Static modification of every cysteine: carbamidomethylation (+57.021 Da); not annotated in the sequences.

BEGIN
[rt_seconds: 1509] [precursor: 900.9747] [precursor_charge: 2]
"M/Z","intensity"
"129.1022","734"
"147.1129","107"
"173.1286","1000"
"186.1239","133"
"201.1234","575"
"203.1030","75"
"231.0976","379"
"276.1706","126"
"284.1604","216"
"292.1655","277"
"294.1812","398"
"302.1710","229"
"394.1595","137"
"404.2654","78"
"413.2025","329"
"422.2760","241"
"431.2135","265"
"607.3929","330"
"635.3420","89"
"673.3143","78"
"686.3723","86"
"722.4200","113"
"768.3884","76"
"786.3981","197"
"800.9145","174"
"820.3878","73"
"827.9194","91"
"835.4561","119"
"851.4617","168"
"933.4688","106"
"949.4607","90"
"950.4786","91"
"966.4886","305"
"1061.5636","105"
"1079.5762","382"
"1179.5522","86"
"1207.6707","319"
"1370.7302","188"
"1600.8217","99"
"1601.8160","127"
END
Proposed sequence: TVTEYKIDEDGKKFK (firm)
Mods: none | Chemical formula: C81H129N19O27 | Explained intensity: 91% | Bonds covered: 12 of 14 | Precursor neutral mass: 1799.935 Da
Ion assignments: 147.1129 [y1], 294.1812 [y2], 422.2760 [y3], 607.3929 [y5], 722.4200 [y6], 851.4617 [y7], 966.4886 [y8], 1079.5762 [y9], 1207.6707 [y10], 1370.7302 [y11], 1600.8217 [y13], 800.9145 [y13²⁺], 201.1234 [b2], 302.1710 [b3], 431.2135 [b4], 835.4561 [b7], 950.4786 [b8], 827.9194 [b14²⁺], 129.1022 [y1-H2O], 276.1706 [y2-H2O], 404.2654 [y3-H2O], 949.4607 [y8-NH3], 1061.5636 [y9-H2O], 284.1604 [b3-H2O], 413.2025 [b4-H2O], 173.1286 [a2], 186.1239 [internal GK], 203.1030 [internal TE-CO], 231.0976 [internal TE], 292.1655 [internal YK], 394.1595 [internal TEY], 1601.8160 [y13 M+1]

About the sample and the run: Sample species: Homo sapiens. Experimental condition: clinical group: histologically normal; time: fetal; material: ovary; extract: basic reversed-phase peptide fractionation; method: basic reversed-phase fractionation, LTQ Orbitrap Elite; fraction: 18. Proteolysis: trypsin. Fragment ions were generated by HCD.